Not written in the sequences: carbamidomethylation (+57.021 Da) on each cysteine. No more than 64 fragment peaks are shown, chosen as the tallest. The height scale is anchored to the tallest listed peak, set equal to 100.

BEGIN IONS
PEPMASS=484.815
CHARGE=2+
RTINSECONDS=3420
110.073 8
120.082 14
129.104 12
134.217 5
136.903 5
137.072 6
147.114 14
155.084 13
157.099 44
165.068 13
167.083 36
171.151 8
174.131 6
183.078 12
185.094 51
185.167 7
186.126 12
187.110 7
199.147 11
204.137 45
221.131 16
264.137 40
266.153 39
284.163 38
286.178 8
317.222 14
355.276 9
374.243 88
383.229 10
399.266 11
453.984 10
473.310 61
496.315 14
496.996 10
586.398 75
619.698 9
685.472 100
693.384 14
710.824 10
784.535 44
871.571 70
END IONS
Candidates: {"PSVVLVGLGK": "99%"}
Modifications: none
Monoisotopic mass: 967.6066 Da
Intensity explained: 80%
Backbone bonds with an ion: 9 of 9
From protein: Cytosol aminopeptidase (LAP3, P28838)
Species: Homo sapiens
Precursor neutral mass: 967.615 Da
Fragment assignments: 129.104: y1-H2O; 147.114: y1; 157.099: a2; 167.083: b2-H2O; 171.151: VV-CO internal; 185.094: b2; 186.126: y2-H2O; 187.110: y2-NH3; 199.147: VV internal; 204.137: y2; 266.153: b3-H2O; 284.163: b3; 286.178: SVV internal; 317.222: y3; 374.243: y4; 383.229: b4; 399.266: SVVL internal; 473.310: y5; 496.315: b5; 586.398: y6; 685.472: y7; 784.535: y8; 871.571: y9

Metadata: Origin (species): Homo sapiens. How were the ions fragmented? By HCD.